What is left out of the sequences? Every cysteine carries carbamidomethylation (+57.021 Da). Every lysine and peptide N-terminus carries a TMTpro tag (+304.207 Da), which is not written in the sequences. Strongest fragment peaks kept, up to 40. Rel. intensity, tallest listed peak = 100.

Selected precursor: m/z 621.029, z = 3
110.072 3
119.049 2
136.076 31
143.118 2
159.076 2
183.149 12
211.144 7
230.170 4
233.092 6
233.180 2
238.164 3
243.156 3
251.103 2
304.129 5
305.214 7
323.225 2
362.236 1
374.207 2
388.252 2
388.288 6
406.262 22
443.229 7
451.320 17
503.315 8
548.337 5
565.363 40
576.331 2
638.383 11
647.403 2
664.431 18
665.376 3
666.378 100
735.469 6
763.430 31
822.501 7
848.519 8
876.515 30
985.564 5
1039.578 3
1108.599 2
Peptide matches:
  TPYPIYSAVNK 0.99
PTMs: only the fixed ones
Formula: C75[13C]14H139N15[15N]4O23
Calculated mass: 1860.0642 Da
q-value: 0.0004
Neutral mass: 1860.065 Da
Identified fragments: y1 at 451.320, y2 at 565.363, y3 at 664.431, y4 at 735.469, y5 at 822.501, y6 at 985.564, b1 at 406.262, b2 at 503.315, b3 at 666.378, b4 at 763.430, b5 at 876.515, b6 at 1039.578, y2-NH3 at 548.337, y3-NH3 at 647.403, b7-H2O at 1108.599, a3 at 638.383, a5 at 848.519, internal SA at 159.076, internal PI-CO at 183.149, internal PI at 211.144, internal YS-H2O at 233.092, internal YS at 251.103, internal YPI at 374.207, Y immonium at 136.076, intact tag at 305.214

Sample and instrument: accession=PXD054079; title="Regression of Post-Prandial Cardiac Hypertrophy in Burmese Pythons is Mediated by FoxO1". The sample is from Python bivittatus. Conditions of this sample: material: heart ventricle tissue; mixed: pooled feeding timepoints (TMT multiplex). The proteins had been digested by trypsin. The peptides were measured on Q Exactive HF-X. Where isotope peaks gave a fragment's charge, it was converted to its singly charged m/z.